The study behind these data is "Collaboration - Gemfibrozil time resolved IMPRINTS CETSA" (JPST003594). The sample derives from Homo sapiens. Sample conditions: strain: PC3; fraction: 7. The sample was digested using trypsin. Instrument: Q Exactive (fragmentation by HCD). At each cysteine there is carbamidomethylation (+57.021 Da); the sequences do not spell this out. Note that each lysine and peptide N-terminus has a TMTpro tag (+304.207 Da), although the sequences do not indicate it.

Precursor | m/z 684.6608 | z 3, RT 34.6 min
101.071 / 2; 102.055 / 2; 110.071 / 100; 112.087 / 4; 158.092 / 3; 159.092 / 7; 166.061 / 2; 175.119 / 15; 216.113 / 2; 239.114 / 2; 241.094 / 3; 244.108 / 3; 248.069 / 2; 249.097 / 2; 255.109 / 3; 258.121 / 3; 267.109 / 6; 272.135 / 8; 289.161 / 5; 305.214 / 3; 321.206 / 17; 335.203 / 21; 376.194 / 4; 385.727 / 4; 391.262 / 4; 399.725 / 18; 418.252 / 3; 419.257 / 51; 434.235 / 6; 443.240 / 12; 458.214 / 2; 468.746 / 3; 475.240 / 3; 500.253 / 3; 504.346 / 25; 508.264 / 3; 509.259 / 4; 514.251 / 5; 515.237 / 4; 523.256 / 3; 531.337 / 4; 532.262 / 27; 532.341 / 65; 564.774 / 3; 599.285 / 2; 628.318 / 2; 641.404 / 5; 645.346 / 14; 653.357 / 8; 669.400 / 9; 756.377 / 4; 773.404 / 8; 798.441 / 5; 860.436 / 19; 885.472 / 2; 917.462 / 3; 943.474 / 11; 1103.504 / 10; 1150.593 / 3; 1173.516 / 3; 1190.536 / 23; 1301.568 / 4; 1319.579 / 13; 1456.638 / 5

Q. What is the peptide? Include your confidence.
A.
1. NIHESCM(ox)SQIGWNR - 99%

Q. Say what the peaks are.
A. 175.119 is y1 +R, 289.161 is y2 +N, 475.240 is y3 +W, 532.262 is y4 +G, 645.346 is y5 +I, 773.404 is y6 +Q, 860.436 is y7 +S, 419.257 is b1 +N, 532.341 is b2 +I, 669.400 is b3 +H, 335.203 is b3++, 798.441 is b4 +E, 399.725 is b4++, 885.472 is b5 +S, 443.240 is b5++, 523.256 is b6++ +C, 158.092 is y1-NH3, 272.135 is y2-NH3, 458.214 is y3-NH3, 515.237 is y4-NH3, 258.121 is y4-NH3++, 628.318 is y5-NH3, 756.377 is y6-NH3, 943.474 is y8-CH4SO, 1103.504 is y9-CH4SO, 1190.536 is y10-CH4SO, 1319.579 is y11-CH4SO, 1456.638 is y12-CH4SO, 434.235 is b5-H2O++, 514.251 is b6-H2O++, 391.262 is a1, 504.346 is a2, 641.404 is a3, 216.113 is int(GW-CO), 239.114 is int(HE-CO), 244.108 is int(GW), 248.069 is int(SC), 249.097 is int(HE-H2O), 267.109 is int(HE), 101.071 is imm. Q, 102.055 is imm. E, 110.071 is imm. H, 112.087 is imm. R-NH3, 159.092 is imm. W, 305.214 is whole tag

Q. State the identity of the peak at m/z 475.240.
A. Assignment for m/z 475.240: y3, i.e. the last 3 residues (WNR), charge 1+.

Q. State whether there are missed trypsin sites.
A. Zero missed sites.

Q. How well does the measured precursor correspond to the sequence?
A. The error is -1.6 ppm, given a calculated m/z of 684.6619.

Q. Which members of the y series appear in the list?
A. y1, y2, y3, y4, y5, y6 and y7.